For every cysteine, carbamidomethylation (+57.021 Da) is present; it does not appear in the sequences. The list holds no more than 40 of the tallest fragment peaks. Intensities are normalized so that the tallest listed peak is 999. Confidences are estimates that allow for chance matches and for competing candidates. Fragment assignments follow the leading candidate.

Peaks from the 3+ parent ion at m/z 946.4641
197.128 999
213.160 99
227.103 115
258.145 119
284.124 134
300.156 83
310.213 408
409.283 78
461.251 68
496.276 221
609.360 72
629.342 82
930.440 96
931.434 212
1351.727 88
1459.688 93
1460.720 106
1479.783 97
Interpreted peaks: y3+ = 461.251; y5+ = 629.342; b3+ = 300.156; b5+ = 496.276; b6+ = 609.360; y2-NH3+ = 258.145; int. GEP = 284.124; int. PVI = 310.213; int. PVIV = 409.283
Likeliest peptide: LGEPVIVDDEPVDYFSYRNPAWQK
How sure: strong, 90%
Precursor error: -0.1 ppm | Matched intensity: 40% | Bond coverage: 5 of 23 | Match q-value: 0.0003 | Observed mass: 2836.370 Da | Residues whose order the peaks leave open: L1-E3, P4-V5, V7-N19, P20-A21, W22-K24

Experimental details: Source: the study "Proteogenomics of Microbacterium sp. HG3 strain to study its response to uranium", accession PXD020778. Derived from Microbacterium sp. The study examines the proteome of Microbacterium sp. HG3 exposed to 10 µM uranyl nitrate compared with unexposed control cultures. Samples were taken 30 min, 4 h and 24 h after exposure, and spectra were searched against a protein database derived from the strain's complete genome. Sample conditions: strain: HG3. Protease for the digest: trypsin. The data come from Q Exactive HF.